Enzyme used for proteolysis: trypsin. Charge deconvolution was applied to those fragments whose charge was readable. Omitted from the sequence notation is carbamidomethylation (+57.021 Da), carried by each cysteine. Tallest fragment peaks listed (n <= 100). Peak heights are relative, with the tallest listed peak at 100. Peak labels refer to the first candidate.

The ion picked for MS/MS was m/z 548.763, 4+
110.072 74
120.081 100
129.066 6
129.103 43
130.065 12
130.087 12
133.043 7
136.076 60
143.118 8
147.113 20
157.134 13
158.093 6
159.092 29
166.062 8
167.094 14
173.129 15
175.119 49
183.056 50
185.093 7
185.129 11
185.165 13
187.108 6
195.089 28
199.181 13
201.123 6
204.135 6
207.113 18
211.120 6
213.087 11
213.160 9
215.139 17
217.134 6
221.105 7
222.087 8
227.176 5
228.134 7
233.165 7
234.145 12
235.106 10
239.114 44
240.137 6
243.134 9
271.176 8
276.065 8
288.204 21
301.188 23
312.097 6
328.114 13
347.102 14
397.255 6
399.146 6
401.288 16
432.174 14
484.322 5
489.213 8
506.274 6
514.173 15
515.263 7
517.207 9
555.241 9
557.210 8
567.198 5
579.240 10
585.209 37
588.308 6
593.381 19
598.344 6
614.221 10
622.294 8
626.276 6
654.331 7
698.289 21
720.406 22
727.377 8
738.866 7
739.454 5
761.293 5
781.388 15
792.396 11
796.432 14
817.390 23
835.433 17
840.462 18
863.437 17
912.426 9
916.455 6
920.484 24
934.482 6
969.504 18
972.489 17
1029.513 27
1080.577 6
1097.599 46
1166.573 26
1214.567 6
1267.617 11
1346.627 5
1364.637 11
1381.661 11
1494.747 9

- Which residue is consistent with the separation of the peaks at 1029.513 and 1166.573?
  That is a gap of 137.060, so it matches histidine (H) (residue mass 137.059).

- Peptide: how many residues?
  Number of residues: 19.

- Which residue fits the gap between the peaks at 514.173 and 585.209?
  Gap 71.036: alanine (A), residue mass 71.037.

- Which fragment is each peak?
  175.119 (y1 +R), 288.204 (y2 +I), 401.288 (y3 +L), 720.406 (y6 +GDF), 835.433 (y7 +D), 972.489 (y8 +H), 1029.513 (y9 +G), 515.263 (y9++), 1166.573 (y10 +H), 1267.617 (y11 +T), 1381.661 (y12 +N), 1494.747 (y13 +L), 239.114 (b2 +TH), 399.146 (b3 +C), 514.173 (b4 +D), 585.209 (b5 +A), 698.289 (b6 +L), 158.093 (y1-NH3), 271.176 (y2-NH3), 1364.637 (y12-NH3), 738.866 (y13-H2O++), 221.105 (b2-H2O), 567.198 (b5-H2O), 211.120 (a2), 347.102 (int. CDA), 110.072 (immonium H), 120.081 (immonium F), 133.043 (immonium C(cam))

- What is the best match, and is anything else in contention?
  THCDALLNTHGHDGDFLIR
Probability correct: 99%
Close rivals: nothing close

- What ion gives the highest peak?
  At m/z 120.081: immonium F, corresponding to the immonium ion of phenylalanine.

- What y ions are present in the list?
  y1, y2, y3, y6, y7, y8, y9, y10, y11, y12 and y13.